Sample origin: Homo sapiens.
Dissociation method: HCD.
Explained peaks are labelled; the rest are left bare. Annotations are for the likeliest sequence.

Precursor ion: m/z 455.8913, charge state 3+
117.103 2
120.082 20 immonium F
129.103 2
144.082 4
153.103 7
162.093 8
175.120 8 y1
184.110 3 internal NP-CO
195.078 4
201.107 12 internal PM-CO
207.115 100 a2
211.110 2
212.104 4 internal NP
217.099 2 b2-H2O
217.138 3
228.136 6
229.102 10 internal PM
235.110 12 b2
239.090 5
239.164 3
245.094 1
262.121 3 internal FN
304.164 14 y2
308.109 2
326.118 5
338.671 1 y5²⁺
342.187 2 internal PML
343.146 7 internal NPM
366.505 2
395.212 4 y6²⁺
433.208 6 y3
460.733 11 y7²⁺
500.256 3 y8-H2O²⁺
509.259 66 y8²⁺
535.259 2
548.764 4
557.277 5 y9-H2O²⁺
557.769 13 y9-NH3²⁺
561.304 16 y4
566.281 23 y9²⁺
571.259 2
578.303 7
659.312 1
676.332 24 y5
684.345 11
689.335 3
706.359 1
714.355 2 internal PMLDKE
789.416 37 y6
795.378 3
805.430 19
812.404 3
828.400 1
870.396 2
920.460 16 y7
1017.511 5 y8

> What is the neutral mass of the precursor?
Using (m/z − 1.00728) × 3, the mass is 1364.652 Da.

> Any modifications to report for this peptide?
No, none to report.

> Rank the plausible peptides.
SFNPMLDKEER (99%)